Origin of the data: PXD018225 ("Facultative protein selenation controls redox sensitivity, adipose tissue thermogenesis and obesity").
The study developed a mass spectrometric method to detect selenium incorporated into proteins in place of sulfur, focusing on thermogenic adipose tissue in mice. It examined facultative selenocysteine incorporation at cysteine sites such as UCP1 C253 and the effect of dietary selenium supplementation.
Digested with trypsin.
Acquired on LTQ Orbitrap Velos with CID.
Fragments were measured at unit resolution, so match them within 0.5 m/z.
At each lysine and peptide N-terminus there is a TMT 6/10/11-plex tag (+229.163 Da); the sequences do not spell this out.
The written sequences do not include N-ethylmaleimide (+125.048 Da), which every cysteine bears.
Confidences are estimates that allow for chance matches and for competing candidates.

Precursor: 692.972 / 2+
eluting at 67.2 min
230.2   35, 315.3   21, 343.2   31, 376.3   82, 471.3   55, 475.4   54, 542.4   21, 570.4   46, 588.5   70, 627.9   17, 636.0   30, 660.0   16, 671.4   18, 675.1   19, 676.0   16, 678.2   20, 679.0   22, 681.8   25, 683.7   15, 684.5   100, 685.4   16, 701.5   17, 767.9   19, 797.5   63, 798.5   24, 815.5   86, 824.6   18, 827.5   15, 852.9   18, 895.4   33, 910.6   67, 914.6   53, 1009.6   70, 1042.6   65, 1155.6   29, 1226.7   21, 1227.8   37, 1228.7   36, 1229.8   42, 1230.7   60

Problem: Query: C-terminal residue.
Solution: Lysine, written K.

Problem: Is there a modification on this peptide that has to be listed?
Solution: Negative.

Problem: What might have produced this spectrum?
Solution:
1) LQVNILVK 99%

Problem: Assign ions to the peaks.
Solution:
315.3	a1
343.2	b1
376.3	y1
471.3	b2
475.4	y2
542.4	a3
570.4	b3
588.5	y3
701.5	y4
797.5	b5
798.5	b5 M+1
815.5	y5
910.6	b6
914.6	y6
1009.6	b7
1042.6	y7

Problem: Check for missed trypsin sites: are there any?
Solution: None present.

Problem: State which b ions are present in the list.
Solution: b1, b2, b3, b5, b6 and b7.